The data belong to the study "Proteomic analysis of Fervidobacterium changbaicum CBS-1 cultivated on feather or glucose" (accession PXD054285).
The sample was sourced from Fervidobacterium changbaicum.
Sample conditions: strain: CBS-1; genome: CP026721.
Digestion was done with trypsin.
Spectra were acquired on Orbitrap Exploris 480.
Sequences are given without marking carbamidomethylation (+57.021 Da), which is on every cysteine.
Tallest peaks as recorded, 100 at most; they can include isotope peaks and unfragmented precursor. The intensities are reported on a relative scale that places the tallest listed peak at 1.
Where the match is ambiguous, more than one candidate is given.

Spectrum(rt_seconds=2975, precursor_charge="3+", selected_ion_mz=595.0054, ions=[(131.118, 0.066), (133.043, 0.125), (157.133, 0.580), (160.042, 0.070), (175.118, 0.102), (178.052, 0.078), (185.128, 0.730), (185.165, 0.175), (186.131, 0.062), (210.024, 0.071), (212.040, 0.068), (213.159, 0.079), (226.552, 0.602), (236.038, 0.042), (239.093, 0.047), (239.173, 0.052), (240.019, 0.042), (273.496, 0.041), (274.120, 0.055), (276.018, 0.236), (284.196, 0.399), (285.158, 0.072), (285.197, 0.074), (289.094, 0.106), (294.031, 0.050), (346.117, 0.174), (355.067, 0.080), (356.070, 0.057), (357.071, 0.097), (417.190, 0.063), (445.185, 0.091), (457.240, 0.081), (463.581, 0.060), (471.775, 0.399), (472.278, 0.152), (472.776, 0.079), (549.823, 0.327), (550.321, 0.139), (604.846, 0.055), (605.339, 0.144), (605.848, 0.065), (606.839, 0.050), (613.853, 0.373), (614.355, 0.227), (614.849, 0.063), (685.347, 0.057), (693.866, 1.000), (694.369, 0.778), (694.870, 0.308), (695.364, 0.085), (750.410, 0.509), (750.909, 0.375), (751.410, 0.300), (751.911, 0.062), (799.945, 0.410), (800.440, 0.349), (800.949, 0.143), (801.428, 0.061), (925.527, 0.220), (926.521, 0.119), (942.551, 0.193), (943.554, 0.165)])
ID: AIVICQGVPGTTAAIRR
P(correct): 0.90
Also possible: none in contention
Modifications: only the fixed ones
Chemical formula: C76H135N25O22S
Calculated monoisotopic mass: 1781.9934 Da
Share of listed intensity explained: 80%
Cleavages seen: 7 of 16
Protein match: DUF3798 domain-containing protein (CBS1_05965, A0ABX5QSL4)
Location: 84-100
Observed mass: 1781.994 Da
Order not shown by the fragments: A1-I2, G7-V8, P9-R16
Assigned peaks:
imm(C(cam))	133.043
a2	157.133
y1	175.118
b2	185.128
int IV-CO	185.165
b2 M+1	186.131
int IV	213.159
int IC	274.120
b3	284.196
int QGV	285.158
b3 M+1	285.197
int CQ	289.094
int CQG	346.117
int CQGV	445.185
y9++	471.775
y9++ M+1	472.278
y9++ M+2	472.776
y11++	549.823
y11++ M+1	550.321
y12-H2O++	604.846
y12-NH3++	605.339
y12++	613.853
y12++ M+1	614.355
y13-NH3++	685.347
y13++	693.866
y13++ M+1	694.369
y13++ M+2	694.870
y14++	750.410
y14++ M+1	750.909
y14++ M+2	751.410
y14++ M+3	751.911
y15++	799.945
y15++ M+1	800.440
y15++ M+2	800.949
y9-NH3	925.527
y9	942.551
y9 M+1	943.554